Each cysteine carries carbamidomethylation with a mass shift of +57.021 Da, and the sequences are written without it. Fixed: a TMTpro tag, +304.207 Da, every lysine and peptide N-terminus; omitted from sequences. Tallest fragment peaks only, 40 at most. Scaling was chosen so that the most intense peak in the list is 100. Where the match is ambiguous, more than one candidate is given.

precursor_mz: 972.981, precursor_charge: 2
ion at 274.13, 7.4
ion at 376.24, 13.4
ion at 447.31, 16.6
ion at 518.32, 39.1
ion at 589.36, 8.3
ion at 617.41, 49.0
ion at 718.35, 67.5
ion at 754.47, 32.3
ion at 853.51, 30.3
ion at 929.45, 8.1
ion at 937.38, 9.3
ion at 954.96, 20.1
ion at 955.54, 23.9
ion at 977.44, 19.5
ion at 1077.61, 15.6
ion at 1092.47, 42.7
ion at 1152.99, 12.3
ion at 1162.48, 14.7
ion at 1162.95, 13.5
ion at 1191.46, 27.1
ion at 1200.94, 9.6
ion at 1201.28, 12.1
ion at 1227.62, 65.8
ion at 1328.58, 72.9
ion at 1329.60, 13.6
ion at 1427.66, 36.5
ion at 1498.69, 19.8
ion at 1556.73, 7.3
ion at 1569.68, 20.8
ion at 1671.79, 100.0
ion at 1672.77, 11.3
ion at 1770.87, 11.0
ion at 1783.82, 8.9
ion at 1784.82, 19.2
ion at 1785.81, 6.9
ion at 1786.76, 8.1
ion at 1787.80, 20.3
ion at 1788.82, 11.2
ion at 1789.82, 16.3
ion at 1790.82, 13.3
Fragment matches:
274.13	y2+
718.35	y6+
977.44	y9+
1092.47	y10+
1191.46	y11+
1328.58	y12+
1427.66	y13+
1498.69	y14+
1569.68	y15+
376.24	b1+
447.31	b2+
617.41	b4+
754.47	b5+
853.51	b6+
1227.62	b10+
1556.73	b13+
1671.79	b14+
1770.87	b15+
589.36	a4+
518.32	b3+ or y4+
1329.60	y12+ isotope
1672.77	b14+ isotope
Likeliest peptide: AAAVHVDSGDAEEDVR [99%]
Chemical formula: C74[13C]7H130N22[15N]2O31
Monoisotopic mass: 1943.9509 Da
Protein match: Uncharacterized protein (KY5_3167c, A0A291Q9M7)
Protein positions: 112-127
Taxon: Streptomyces formicae
Neutral mass: 1943.947 Da

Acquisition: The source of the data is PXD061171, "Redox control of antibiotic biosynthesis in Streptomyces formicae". The analysed material came from Streptomyces formicae. Sample details: material: whole-cell biomass; medium: SFM agar; time: 5 days growth. Protease used: trypsin. Instrument: Orbitrap Eclipse; fragmentation: CID. Fragment tolerance: 0.5 m/z.